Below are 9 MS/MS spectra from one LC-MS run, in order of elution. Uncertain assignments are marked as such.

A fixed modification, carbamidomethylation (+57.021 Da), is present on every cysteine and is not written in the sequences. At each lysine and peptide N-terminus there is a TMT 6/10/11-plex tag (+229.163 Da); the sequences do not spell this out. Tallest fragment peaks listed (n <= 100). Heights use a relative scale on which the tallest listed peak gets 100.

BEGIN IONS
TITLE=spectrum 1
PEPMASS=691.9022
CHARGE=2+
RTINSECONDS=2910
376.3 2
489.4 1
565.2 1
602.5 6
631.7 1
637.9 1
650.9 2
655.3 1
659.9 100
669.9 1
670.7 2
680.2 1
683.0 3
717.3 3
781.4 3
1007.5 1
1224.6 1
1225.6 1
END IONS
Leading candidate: TM(ox)TSDILK
Posterior probability: 90%
Theoretical neutral mass: 1381.7892 Da
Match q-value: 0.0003
Order taken from the database: T1-S4
Peaks accounted for: 376.3: y1, 489.4: y2, 602.5: y3, 683.0: p-H2O++, 717.3: y4, 781.4: b5

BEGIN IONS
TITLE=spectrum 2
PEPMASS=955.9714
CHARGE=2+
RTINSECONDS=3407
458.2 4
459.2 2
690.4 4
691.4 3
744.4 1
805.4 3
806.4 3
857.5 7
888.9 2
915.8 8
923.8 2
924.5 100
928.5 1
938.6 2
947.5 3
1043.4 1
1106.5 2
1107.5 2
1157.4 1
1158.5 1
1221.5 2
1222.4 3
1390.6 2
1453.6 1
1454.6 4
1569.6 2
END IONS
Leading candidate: IDSANM(ox)NDDITTSLR
Posterior probability: 60%
Peaks accounted for: 690.4: y6, 805.4: y7, 1106.5: b8, 1221.5: b9

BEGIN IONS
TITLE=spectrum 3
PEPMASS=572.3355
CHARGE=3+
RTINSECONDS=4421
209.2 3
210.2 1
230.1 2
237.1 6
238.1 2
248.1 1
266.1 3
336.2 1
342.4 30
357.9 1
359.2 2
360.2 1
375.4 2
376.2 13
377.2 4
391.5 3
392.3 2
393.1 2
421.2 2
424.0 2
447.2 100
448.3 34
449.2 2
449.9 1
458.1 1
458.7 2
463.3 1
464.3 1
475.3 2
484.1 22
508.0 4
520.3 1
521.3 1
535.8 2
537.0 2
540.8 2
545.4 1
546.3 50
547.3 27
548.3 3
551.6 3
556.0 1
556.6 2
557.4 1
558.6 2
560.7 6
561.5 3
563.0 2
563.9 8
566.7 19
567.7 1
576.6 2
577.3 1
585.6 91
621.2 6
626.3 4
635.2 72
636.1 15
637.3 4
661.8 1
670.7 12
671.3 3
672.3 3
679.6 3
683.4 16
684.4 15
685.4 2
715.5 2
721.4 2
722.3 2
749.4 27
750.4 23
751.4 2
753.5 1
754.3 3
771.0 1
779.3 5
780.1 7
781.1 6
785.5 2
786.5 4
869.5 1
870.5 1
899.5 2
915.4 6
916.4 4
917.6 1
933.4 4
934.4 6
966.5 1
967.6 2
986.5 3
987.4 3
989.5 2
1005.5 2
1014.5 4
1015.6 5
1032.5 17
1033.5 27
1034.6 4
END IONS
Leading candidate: EYNIPSVHVAK
Posterior probability: 99%
Theoretical neutral mass: 1713.9820 Da
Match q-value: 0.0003
Order taken from the database: E1-I4, P5-S6
Peaks accounted for: 342.4: y4++, 376.2: y1, 377.2: y1 isotope, 447.2: y2, 448.3: y2 isotope, 484.1: y7++, 546.3: y3, 566.7: p-H2O+++, 585.6: b8++, 635.2: b9++, 670.7: b10++, 683.4: y4, 721.4: a4, 749.4: b4, 915.4: b6-H2O, 933.4: b6, 1014.5: b7-H2O, 1032.5: b7

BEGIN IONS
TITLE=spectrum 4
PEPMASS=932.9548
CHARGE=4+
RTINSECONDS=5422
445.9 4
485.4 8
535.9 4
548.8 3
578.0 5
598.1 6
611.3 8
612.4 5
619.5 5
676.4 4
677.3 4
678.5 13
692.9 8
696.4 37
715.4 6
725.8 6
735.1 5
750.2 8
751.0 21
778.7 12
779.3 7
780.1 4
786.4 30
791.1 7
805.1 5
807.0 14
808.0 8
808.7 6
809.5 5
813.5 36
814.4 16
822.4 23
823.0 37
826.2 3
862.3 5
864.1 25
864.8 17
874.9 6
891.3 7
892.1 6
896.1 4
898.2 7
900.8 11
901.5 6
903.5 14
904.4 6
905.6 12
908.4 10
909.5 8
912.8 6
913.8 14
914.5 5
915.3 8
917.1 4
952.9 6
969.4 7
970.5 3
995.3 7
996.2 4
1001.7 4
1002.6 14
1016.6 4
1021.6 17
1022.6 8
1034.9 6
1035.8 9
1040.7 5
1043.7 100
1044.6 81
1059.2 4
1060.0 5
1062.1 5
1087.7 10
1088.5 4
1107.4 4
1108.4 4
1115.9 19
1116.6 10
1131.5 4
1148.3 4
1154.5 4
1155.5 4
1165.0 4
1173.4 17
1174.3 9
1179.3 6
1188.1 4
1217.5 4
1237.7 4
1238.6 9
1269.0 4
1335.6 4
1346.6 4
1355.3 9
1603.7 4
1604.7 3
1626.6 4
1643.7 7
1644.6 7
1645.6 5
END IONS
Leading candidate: HEDPSIISM(ox)EDGSPYVNGSLGEVTPCQHAK
Posterior probability: 99%
Theoretical neutral mass: 3727.7864 Da
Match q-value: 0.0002
Order taken from the database: H1-D3, P4-I6, S8-E10, G12-S13, P14-Y15, S19-L20, G21-T24, P25-K30
Peaks accounted for: 611.3: b3, 678.5: y10++, 692.9: b10++, 696.4: y17+++, 750.2: b11++, 778.7: y12++ or b12++, 807.0: y13++, 813.5: b13-H2O++, 822.4: b13++, 864.1: y14++, 903.5: y23+++, 908.4: b6, 913.8: y15++, 969.4: y6, 970.5: y6 isotope, 1021.6: b7, 1022.6: b7 isotope, 1043.7: y17++, 1059.2: b17++, 1087.7: b18++, 1115.9: y19++ or y29-H2O+++, 1173.4: y20++, 1643.7: b13, 1644.6: b13 isotope

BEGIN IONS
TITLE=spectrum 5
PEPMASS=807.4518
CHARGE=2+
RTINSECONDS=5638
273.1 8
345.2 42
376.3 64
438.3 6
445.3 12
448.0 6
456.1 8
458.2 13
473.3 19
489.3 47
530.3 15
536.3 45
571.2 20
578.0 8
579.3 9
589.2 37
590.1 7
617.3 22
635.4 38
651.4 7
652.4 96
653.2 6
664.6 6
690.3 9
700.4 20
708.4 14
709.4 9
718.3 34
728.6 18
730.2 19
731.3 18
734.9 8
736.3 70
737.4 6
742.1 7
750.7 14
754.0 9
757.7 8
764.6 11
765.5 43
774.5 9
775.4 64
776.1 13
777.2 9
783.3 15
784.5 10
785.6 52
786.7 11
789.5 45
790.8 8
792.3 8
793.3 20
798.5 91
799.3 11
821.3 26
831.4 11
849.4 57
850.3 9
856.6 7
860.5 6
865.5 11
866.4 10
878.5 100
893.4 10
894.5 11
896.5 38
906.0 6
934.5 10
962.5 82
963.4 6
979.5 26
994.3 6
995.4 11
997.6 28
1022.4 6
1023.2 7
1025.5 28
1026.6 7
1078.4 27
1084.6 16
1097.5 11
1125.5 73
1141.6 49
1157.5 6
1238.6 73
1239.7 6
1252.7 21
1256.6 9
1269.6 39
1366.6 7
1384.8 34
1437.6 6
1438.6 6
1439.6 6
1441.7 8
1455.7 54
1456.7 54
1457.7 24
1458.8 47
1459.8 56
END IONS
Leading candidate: DQGSTMIYLK
Posterior probability: 99%
Theoretical neutral mass: 1612.8900 Da
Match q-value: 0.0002
Order taken from the database: none
Peaks accounted for: 345.2: b1, 376.3: y1, 445.3: a2, 473.3: b2, 489.3: y2, 530.3: b3, 617.3: b4, 635.4: y9++ or y3-NH3, 652.4: y3, 653.2: y3 isotope, 690.3: a5, 700.4: b5-H2O, 718.3: b5, 765.5: y4, 798.5: p-H2O++, 821.3: a6, 831.4: b6-H2O, 849.4: b6, 850.3: b6 isotope, 896.5: y5, 934.5: a7, 962.5: b7, 963.4: b7 isotope, 997.6: y6, 1084.6: y7, 1097.5: a8, 1125.5: b8, 1141.6: y8, 1238.6: b9, 1239.7: b9 isotope, 1252.7: y9-NH3, 1269.6: y9

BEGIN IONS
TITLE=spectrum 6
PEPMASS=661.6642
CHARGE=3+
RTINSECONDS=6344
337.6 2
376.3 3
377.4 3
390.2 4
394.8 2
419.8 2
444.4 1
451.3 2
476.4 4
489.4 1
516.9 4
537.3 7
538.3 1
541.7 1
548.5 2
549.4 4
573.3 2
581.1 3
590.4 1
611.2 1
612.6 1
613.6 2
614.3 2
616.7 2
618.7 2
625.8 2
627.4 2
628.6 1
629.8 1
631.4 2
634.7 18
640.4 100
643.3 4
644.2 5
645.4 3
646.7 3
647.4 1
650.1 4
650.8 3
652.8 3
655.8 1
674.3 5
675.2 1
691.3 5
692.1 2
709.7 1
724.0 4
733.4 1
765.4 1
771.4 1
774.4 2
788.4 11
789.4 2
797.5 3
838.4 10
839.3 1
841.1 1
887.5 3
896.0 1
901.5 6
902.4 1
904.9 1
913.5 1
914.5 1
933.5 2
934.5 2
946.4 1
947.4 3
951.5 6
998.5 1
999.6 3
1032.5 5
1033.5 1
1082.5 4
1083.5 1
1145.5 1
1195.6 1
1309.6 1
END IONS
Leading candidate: M(ox)NAEFIMLNHFSQR
Posterior probability: 99%
Theoretical neutral mass: 1981.9705 Da
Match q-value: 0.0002
Order taken from the database: M1-E4, N9-H10, S12-R14
Peaks accounted for: 390.2: y3, 516.9: y8++, 537.3: y4, 538.3: y4 isotope, 691.3: b4, 692.1: b4 isotope, 724.0: b10++, 788.4: y6, 789.4: y6 isotope, 797.5: b11++, 838.4: b5, 839.3: b5 isotope, 901.5: y7, 902.4: y7 isotope, 951.5: b6, 1032.5: y8, 1033.5: y8 isotope, 1082.5: b7, 1083.5: b7 isotope

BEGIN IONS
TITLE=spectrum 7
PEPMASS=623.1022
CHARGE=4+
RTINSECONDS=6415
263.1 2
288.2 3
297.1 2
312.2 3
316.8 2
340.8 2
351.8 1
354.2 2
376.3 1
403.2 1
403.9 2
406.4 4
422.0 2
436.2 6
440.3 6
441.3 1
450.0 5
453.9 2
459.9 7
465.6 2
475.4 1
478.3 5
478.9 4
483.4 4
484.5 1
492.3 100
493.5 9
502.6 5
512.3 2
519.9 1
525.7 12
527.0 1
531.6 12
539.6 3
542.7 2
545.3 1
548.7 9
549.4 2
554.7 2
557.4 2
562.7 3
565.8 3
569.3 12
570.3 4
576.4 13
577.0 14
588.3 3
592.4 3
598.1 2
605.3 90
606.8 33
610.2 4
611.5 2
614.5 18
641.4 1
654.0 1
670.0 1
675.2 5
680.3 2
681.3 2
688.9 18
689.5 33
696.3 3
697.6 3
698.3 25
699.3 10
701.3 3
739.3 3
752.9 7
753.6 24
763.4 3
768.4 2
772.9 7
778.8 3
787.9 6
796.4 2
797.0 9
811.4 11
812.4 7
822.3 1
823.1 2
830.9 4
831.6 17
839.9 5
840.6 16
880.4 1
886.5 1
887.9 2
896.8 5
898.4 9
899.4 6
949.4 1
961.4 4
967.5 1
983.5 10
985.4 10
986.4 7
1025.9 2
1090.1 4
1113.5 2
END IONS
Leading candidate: FVRPILPVGPAQSSLEEQHR
Posterior probability: 99%
Theoretical neutral mass: 2488.3753 Da
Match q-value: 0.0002
Order taken from the database: F1-L6, P7-V8, P10-A11, H19-R20
Peaks accounted for: 312.2: y2, 440.3: y3, 441.3: y3 isotope, 478.3: b6++, 569.3: y4, 570.3: y4 isotope, 576.4: b8++, 605.3: b9++, 688.9: b11++, 698.3: y5, 699.3: y5 isotope, 811.4: y6, 812.4: y6 isotope, 898.4: y7, 899.4: y7 isotope, 985.4: y8, 986.4: y8 isotope

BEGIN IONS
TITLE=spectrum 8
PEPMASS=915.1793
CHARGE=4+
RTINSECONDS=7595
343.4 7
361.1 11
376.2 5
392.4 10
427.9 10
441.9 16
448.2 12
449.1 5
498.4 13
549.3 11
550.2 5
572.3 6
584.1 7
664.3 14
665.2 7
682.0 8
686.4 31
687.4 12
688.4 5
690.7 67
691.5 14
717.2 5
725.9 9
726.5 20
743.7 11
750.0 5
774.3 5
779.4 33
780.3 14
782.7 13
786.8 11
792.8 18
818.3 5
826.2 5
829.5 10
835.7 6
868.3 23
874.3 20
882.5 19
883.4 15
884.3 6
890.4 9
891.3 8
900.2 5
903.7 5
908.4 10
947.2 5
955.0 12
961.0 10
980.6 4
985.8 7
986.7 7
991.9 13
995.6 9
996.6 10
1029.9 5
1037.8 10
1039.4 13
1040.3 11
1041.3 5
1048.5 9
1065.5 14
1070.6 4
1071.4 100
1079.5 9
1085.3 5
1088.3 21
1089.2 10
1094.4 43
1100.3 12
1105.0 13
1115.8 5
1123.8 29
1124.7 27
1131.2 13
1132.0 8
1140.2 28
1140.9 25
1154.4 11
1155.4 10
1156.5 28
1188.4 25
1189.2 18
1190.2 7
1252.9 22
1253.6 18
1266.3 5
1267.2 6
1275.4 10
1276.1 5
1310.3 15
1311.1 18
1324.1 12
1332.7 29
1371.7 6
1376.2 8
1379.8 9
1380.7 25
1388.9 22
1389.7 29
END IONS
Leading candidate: ITQNPVINGNVALSDGHNTAEEDMEDDTSWR
Posterior probability: 99%
Theoretical neutral mass: 3656.6852 Da
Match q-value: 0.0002
Order taken from the database: I1-Q3, P5-V6, G9-V11, A12-H17, W30-R31
Peaks accounted for: 361.1: y2, 448.2: y3, 549.3: y4, 550.2: y4 isotope, 572.3: b3, 664.3: y5, 665.2: y5 isotope, 686.4: b4, 687.4: b4 isotope, 690.7: b11++, 779.4: y6, 780.3: y6 isotope, 882.5: b6, 890.4: y7-H2O, 908.4: y7, 980.6: b17++, 995.6: b7, 1037.8: b18++, 1039.4: y8, 1088.3: b19++, 1123.8: b20++, 1140.2: y20++, 1154.4: y9, 1155.4: y9 isotope, 1188.4: b21++, 1252.9: b22++, 1275.4: y23++, 1310.3: b23++, 1379.8: b11, 1388.9: y25++

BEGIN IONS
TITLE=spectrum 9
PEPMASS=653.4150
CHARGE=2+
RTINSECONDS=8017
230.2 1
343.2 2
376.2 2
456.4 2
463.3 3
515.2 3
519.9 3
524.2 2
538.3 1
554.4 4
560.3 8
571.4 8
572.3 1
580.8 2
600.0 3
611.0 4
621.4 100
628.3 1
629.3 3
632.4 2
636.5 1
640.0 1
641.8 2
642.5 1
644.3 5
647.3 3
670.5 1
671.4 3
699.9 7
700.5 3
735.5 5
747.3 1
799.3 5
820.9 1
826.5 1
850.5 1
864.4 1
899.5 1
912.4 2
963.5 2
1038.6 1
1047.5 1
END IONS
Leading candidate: ILDVM(ox)LK
Posterior probability: 90%
Theoretical neutral mass: 1304.8143 Da
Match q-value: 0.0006
Order taken from the database: V4-L6
Peaks accounted for: 343.2: b1, 376.2: y1, 456.4: b2, 571.4: b3, 572.3: b3 isotope, 644.3: p-H2O++, 735.5: y4, 912.4: b6-H2O, 963.5: y6

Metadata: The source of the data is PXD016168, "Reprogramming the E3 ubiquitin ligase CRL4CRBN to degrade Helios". Material from Homo sapiens was analysed. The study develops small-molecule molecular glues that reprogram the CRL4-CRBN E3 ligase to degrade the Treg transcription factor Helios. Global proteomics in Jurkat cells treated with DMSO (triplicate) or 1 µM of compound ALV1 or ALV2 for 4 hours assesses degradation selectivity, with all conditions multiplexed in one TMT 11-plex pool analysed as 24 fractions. Conditions of this sample: run type: fraction series; strain: Jurkat; material: cells; health: T-cell acute lymphoblastic leukemia cell line; time: 4 hours; tmt channels: vehicle (DMSO) x3, ALV1 1 µM, ALV2 1 µM; fraction: 5. Peptides were generated by digestion with trypsin. MS2 spectra: CID, acquired on Orbitrap Fusion Lumos. Fragments were measured at unit resolution, so match them within 0.5 m/z.